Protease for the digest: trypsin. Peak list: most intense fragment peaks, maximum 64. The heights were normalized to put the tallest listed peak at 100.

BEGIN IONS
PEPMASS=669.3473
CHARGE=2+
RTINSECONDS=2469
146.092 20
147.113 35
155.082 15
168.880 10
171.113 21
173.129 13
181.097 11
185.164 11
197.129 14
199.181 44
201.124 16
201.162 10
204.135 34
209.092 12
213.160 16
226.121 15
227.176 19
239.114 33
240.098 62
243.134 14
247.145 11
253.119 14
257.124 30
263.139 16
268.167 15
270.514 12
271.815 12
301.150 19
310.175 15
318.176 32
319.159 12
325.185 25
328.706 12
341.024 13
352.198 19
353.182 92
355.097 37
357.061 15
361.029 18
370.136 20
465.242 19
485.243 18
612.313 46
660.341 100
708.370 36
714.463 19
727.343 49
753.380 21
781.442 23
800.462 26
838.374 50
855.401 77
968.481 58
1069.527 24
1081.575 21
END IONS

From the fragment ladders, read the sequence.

The neutral mass of the precursor (m/z 669.3473, 2+) is 1336.680 Da.

y ions in order from the C-terminus, measured from water plus a proton (19.018):
y1 147.113: +128.095 = K
y2 204.135: +57.022 = G
y3 318.176: +114.041 = N
y4 465.242: +147.066 = F
y5 612.313: +147.071 = F
y6 727.343: +115.030 = D
y7 855.401: +128.058 = Q
y8 968.481: +113.080 = L/I
y9 1081.575: +113.094 = L/I
Beyond the last y ion, up to the whole peptide (MH+): 256.11 = a mass that would fit Q + Q

What the steps support is [256.11]LLQDFFNGK; they leave the rest open. Read L as L or I.

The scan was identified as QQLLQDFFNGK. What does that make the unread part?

The gap of 256.11 is QQ, calculated 256.117.
The whole peptide comes to 1336.678 Da, against 1336.680 measured.

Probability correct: 0.99
Peak assignments: y1 147.11; int LL-CO 199.18; y2 204.14; int LL 227.18; b2-H2O 239.11; b2-NH3 240.10; b2 257.12; y3-NH3 301.15; y3 318.18; b3-H2O 352.20; b3-NH3 353.18; y4 465.24; y5 612.31; prec-H2O 2+ 660.34; b6-H2O 708.37; y6 727.34; y7-NH3 838.37; y7 855.40; y8 968.48; y9 1081.58